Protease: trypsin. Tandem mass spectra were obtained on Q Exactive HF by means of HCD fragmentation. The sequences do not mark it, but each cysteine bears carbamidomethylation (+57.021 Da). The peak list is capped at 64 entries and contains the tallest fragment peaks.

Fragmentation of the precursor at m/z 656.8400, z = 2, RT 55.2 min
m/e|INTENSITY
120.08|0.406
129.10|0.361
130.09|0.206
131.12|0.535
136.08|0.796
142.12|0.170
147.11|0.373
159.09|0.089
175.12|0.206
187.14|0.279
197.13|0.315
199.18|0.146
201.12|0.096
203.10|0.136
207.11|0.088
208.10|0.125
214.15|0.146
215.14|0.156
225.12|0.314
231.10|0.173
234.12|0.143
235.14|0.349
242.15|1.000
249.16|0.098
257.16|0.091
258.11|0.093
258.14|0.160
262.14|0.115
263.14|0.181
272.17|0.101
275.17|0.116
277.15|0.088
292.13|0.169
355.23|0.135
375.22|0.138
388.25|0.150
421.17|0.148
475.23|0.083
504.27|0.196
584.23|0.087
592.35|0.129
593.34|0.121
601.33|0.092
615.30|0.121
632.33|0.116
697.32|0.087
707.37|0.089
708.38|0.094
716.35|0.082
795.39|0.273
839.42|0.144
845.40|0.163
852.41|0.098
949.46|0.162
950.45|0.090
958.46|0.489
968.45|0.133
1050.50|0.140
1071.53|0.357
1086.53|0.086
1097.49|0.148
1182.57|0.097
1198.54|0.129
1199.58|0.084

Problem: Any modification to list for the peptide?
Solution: No modification to report.

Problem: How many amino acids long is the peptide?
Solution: The peptide is 10 residues long.

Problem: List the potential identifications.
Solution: LQIYYQELDK
Estimated confidence: 99%
Close rivals: none

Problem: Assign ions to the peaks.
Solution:
129.10	y1-H2O
130.09	y1-NH3
136.08	Imm-Y
147.11	y1
214.15	a2
225.12	b2-NH3
242.15	b2
249.16	internal IY-CO
258.11	internal QE
262.14	y2
277.15	internal IY
292.13	internal YQ
355.23	b3
375.22	y3
421.17	internal YQE
504.27	y4
584.23	internal YYQE
615.30	y5-NH3
795.39	y6
1071.53	y8
1182.57	y9-NH3

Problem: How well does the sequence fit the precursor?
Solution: Theoretical m/z 656.8428; mass error -4.3 ppm.

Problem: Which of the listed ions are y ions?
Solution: y1, y2, y3, y4, y6 and y8.

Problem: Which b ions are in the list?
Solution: b2 and b3.